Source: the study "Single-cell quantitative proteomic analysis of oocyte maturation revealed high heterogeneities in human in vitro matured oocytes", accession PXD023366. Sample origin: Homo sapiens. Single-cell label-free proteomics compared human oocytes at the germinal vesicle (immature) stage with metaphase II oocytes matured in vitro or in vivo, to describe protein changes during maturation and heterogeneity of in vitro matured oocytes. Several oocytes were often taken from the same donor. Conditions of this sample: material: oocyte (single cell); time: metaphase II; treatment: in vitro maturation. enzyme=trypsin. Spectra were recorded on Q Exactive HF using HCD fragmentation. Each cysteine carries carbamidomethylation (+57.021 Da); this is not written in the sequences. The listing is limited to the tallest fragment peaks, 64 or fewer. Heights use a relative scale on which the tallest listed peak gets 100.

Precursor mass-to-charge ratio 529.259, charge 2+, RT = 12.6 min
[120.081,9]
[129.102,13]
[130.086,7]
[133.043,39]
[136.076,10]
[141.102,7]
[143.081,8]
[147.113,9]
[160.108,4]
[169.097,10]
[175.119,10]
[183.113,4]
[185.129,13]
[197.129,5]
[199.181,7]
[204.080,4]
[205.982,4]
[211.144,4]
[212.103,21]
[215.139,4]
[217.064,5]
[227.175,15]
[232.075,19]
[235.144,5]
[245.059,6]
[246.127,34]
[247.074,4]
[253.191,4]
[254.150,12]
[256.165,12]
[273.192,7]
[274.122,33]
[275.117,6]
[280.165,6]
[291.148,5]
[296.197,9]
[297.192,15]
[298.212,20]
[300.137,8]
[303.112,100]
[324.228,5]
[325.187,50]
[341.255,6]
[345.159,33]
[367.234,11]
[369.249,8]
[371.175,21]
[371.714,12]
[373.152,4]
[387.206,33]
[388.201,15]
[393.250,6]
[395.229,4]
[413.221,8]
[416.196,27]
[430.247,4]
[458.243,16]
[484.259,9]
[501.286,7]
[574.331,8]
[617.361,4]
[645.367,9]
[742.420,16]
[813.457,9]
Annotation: y(1)+ at 175.119, y(6)+ at 574.331, y(7)+ at 645.367, y(8)+ at 742.420, y(8)++ at 371.714, y(9)+ at 813.457, b(2)+ at 245.059, a(2)+ at 217.064
Possible identities:
1) M[Oxidation]D[Dehydrated]APASAAAVR (prob. 0.40)
2) none of these (prob. 0.60)